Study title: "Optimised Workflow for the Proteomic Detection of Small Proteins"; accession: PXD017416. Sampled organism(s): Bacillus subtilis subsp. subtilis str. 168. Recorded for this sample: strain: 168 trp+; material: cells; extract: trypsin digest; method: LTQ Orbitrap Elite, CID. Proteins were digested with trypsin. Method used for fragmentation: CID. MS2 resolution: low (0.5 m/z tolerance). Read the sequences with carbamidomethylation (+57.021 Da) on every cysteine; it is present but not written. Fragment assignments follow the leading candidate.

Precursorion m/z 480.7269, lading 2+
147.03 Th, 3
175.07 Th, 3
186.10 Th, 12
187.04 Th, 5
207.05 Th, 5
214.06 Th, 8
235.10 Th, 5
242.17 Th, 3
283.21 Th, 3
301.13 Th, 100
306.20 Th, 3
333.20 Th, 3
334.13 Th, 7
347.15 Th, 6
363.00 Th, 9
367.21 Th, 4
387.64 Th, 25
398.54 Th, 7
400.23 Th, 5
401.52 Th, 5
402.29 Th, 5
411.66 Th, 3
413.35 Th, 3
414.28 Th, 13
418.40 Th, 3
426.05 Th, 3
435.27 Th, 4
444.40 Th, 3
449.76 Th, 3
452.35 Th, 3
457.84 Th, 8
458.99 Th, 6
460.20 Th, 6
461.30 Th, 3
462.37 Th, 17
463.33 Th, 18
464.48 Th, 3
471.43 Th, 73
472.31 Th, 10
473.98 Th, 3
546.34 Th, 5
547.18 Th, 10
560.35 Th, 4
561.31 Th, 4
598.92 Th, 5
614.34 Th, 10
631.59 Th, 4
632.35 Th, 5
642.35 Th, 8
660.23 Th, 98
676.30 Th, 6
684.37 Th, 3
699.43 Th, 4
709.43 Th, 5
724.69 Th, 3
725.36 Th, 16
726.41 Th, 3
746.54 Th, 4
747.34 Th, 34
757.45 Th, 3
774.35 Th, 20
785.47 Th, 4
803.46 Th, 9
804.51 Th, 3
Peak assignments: y1 +K (147.03), y3 +PG (301.13), y4 +I (414.28), y6 +EA (614.34), y7 +C (774.35), y7(2+) (387.64), b3 +GEC (347.15), b5 +EA (547.18), b6 +I (660.23), y2-H2O (186.10), y3-H2O (283.21), b6-H2O (642.35), precursor-H2O(2+) (471.43)
Best hit: GECEAIPGK
Conf.: high, 99%
Molecular formula: C39H65N11O15S; Theoretical neutral mass: 959.4382 Da; Precursor error: +1.1 ppm; Matched intensity: 56%; Backbone bonds with an ion: 5 of 8; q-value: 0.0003; From protein: Nitrate reductase alpha chain (narG, P42175)